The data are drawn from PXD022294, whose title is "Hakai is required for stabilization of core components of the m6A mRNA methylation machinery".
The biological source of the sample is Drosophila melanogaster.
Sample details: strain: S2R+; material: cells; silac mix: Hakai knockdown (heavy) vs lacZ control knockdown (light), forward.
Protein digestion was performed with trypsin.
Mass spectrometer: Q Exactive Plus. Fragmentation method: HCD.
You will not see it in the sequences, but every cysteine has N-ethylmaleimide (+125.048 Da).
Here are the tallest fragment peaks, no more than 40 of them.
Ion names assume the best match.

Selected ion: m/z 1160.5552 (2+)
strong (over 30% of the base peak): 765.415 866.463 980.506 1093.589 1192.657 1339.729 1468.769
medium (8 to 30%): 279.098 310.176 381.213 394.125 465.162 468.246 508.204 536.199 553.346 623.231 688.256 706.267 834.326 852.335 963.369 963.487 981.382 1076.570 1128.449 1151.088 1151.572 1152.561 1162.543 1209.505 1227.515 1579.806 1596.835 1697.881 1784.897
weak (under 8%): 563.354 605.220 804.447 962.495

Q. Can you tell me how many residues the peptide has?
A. 21 residues in total.

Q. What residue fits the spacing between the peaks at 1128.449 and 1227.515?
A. The step is 99.066; valine (V) has residue mass 99.068 and matches it.

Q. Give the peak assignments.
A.
- 1093.589: y10
- 765.415: y7
- 980.506: y9
- 1339.729: y12
- 1192.657: y11
- 1468.769: y13
- 866.463: y8
- 468.246: y4
- 536.199: b5
- 465.162: b4
- 1697.881: y15
- 1784.897: y16
- 1596.835: y14
- 981.382: b9
- 1128.449: b10
- 1227.515: b11
- 1579.806: y14-NH3
- 623.231: b6
- 310.176: y2
- 706.267: b7-H2O
- 852.335: b8
- 1076.570: y10-NH3
- 381.213: y3
- 279.098: internal DY
- 394.125: internal DYD
- 963.369: b9-H2O
- 963.487: y9-NH3
- 508.204: a5
- 1209.505: b11-H2O
- 834.326: b8-H2O
- 605.220: b6-H2O
- 962.495: y9-H2O

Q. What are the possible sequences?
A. {"ADYDASTQEFVINTPSLSAYK": "99%"}

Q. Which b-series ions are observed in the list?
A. b4, b5, b6, b8, b9, b10 and b11.

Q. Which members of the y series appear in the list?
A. y2, y3, y4, y7, y8, y9, y10, y11, y12, y13, y14, y15 and y16.

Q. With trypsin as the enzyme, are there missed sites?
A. Missed cleavages: none.

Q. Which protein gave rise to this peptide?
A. Acyl-coenzyme A oxidase 1 (Acox1, Q7KML2), residues 167 to 187.